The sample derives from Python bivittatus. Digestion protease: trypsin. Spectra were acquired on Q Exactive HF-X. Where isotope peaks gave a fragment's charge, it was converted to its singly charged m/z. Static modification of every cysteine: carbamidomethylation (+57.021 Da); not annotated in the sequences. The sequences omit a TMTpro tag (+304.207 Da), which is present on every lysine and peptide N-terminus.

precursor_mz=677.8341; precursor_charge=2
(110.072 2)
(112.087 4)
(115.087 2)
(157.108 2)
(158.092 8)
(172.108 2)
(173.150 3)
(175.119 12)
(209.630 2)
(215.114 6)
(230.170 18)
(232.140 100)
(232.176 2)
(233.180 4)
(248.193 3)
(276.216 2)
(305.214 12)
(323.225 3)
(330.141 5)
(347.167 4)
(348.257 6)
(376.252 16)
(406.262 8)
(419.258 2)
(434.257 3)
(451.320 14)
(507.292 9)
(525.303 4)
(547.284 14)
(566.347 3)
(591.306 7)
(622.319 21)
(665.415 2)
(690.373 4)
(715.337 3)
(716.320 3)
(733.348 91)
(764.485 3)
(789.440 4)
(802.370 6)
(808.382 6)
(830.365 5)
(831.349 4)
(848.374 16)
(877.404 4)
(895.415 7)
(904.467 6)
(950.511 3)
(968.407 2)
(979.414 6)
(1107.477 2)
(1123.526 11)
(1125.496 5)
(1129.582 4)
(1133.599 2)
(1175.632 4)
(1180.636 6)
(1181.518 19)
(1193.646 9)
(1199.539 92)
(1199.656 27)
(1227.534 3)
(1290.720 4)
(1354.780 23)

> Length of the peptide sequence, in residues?
Length: 10 residues.

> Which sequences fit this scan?
1. AMN[+0.9840]GESIDGR (almost certain)

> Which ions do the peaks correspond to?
[(175.119, "y1"), (232.140, "y2"), (347.167, "y3"), (547.284, "y5"), (733.348, "y7"), (848.374, "y8"), (979.414, "y9"), (376.252, "b1"), (507.292, "b2"), (622.319, "b3"), (808.382, "b5"), (895.415, "b6"), (1123.526, "b8"), (157.108, "y1-H2O"), (158.092, "y1-NH3"), (215.114, "y2-NH3"), (330.141, "y3-NH3"), (715.337, "y7-H2O"), (716.320, "y7-NH3"), (830.365, "y8-H2O"), (831.349, "y8-NH3"), (877.404, "b6-H2O"), (348.257, "a1"), (112.087, "immonium R-NH3"), (305.214, "tag ion")]

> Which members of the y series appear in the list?
y1, y2, y3, y5, y7, y8 and y9.

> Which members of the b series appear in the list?
b1, b2, b3, b5, b6 and b8.